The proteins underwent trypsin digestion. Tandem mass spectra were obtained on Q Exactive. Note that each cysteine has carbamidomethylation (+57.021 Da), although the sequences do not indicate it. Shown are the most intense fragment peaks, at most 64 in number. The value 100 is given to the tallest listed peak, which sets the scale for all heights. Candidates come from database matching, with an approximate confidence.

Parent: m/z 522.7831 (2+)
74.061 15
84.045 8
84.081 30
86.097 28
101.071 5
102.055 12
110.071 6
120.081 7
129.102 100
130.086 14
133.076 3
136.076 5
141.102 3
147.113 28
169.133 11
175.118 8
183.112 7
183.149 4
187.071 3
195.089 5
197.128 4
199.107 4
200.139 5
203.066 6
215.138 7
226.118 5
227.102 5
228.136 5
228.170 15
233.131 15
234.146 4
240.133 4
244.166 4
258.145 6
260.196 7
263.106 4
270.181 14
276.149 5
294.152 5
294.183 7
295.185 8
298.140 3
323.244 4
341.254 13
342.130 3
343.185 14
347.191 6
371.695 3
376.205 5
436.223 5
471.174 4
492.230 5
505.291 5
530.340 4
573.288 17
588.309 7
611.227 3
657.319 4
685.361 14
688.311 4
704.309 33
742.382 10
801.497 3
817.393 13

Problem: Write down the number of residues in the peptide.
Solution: 9 residues.

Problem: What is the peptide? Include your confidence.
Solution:
* VKIPDEESK [firm, 99%]

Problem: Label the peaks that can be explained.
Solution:
ion	m/z
Imm-E-H2O	84.05
Imm-K-NH3	84.08
Imm-L/I	86.10
Imm-E	102.06
y1-H2O	129.10
y1-NH3	130.09
y1	147.11
b2	228.17
y2	234.15
b3-H2O	323.24
b3	341.25
internal PDE	342.13
internal PDEE	471.17
y4	492.23
y6	704.31
y7	817.39